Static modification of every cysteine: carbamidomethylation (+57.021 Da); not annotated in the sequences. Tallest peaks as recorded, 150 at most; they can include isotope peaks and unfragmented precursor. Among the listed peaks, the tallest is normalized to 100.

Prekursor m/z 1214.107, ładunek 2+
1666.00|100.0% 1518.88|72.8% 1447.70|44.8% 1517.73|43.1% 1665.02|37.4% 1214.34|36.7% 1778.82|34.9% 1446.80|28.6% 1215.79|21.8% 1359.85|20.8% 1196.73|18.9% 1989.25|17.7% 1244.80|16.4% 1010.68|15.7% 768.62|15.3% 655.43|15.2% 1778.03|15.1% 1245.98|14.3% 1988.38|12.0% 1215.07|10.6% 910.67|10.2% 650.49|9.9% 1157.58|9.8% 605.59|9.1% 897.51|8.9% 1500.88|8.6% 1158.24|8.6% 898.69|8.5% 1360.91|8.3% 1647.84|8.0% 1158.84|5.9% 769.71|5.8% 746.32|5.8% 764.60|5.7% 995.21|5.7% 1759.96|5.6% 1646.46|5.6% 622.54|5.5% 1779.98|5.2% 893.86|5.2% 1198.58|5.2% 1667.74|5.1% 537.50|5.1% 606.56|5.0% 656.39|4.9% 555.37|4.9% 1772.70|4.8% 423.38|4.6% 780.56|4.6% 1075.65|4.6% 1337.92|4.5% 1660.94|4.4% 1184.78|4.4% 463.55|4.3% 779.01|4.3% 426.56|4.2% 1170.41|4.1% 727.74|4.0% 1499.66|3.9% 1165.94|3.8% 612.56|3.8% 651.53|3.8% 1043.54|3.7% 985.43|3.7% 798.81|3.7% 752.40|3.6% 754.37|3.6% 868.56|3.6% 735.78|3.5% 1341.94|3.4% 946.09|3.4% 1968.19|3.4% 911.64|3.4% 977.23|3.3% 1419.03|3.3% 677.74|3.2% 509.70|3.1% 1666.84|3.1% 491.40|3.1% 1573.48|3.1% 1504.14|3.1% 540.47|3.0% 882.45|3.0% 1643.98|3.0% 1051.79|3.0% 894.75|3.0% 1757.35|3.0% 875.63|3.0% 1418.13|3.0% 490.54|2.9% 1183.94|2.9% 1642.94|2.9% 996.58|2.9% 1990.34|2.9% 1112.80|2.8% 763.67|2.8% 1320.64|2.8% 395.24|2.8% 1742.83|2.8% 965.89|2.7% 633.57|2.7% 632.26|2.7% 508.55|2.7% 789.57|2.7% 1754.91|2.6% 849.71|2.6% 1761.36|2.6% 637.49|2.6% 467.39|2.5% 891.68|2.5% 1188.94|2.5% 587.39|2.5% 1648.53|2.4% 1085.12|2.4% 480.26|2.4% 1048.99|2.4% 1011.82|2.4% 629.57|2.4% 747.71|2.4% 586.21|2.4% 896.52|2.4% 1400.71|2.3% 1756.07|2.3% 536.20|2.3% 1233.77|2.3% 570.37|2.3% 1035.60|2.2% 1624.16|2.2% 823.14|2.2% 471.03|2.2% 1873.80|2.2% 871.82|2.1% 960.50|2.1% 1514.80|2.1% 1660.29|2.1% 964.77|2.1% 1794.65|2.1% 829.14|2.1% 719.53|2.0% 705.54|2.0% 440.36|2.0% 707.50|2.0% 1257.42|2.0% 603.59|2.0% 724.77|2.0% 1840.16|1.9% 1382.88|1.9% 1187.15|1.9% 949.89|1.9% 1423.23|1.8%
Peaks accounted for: 655.43 y5, 768.62 y6 +L, 897.51 y7 +E, 1010.68 y8 +L, 1244.80 y10 +SF, 1359.85 y11 +D, 1446.80 y12 +S, 1517.73 y13 +A, 1665.02 y14 +F, 1778.03 y15 +I, 440.36 b4, 537.50 b5 +P, 650.49 b6 +I, 763.67 b7 +I, 910.67 b8 +F, 637.49 y5-18, 1500.88 y13-17, 1647.84 y14-17, 1759.96 y15-18, 423.38 b4-17, 633.57 b6-17, 1642.94 b15-17, 622.54 a6, 1157.58 y20^2 or y9, 651.53 b6+i, 656.39 y5+i, 769.71 y6+i, 911.64 b8+i, 1011.82 y8+i, 1245.98 y10+i, 1360.91 y11+i, 1643.98 b15-17+i
Rank 1: LPDNPIIFASDSFLELTEYSR [99%]
Modifications: none | Elemental formula: C111H167N25O36 | Intensity explained: 32% | Neutral mass: 2426.199 Da | Order not shown by the fragments: L1-N4, S12-F13, T17-R21

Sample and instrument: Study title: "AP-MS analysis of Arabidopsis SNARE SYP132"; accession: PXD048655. The sample material stems from Arabidopsis thaliana. Conditions of this sample: material: plasma membrane fraction, GFP-trap co-immunoprecipitate. Digested with trypsin. Precursors were fragmented using CID; instrument: LTQ Orbitrap Elite. Fragment tolerance: 0.5 m/z.